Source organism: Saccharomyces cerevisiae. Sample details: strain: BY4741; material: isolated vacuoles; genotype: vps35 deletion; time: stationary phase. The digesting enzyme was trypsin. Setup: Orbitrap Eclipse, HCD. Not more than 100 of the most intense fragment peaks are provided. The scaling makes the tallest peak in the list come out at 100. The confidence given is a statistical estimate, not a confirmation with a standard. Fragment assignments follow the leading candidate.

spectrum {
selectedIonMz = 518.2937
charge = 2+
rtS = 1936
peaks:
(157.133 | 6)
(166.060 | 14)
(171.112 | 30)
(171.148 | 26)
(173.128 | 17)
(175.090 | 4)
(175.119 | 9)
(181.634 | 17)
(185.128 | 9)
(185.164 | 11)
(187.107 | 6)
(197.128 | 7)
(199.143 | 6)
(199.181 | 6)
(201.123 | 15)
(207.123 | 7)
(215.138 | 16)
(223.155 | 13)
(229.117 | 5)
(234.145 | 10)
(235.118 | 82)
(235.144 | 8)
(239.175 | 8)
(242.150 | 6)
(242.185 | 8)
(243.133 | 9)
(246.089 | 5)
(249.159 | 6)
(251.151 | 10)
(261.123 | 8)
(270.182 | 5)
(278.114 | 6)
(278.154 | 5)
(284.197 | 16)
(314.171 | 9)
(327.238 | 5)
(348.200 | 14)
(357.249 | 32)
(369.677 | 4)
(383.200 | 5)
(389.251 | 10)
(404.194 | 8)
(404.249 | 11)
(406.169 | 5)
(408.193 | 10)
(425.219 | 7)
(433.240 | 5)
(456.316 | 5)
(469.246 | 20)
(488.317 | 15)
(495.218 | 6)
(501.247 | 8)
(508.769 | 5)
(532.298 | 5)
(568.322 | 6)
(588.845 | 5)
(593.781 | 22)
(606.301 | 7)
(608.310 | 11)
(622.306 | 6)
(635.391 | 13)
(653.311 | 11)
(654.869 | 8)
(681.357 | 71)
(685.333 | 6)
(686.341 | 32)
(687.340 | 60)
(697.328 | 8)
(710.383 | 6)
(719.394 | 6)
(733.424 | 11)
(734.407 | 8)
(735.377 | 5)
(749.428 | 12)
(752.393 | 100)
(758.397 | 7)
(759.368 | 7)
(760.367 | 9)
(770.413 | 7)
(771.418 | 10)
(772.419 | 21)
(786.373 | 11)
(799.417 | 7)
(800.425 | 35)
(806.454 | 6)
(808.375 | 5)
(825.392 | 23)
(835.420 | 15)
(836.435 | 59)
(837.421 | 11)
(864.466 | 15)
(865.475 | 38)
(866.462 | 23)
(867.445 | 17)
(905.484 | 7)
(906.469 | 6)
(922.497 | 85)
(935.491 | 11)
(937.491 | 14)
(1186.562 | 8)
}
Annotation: 234.145: y2, 404.249: y4, 681.357: y6, 752.393: y7, 865.475: y8, 433.240: y8²⁺, 922.497: y9, 171.112: b2, 284.197: b3, 242.150: int(GLA), 406.169: int(AYNG)
Ranked matches:
#1 LGLAYNGLSK - 0.99
Modifications: none
Theoretical neutral mass: 1034.5760 Da
Error: -3.1 ppm
Matched intensity: 26%
Cleavages seen: 6 of 9
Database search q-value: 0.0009
Source protein: MAP-homologous protein 1 (MHP1, P43638)
Position in protein: 836-845
Order not shown by the fragments: Y5-N6, G7-L8, S9-K10
Probable co-eluting peptide: VAVVPC[Carbamidomethyl]GLHYFHR/3 at m/z 518.94, with 175.119: y1, 270.182: b3, 622.306: y4, 759.368: y5, 1186.562: y9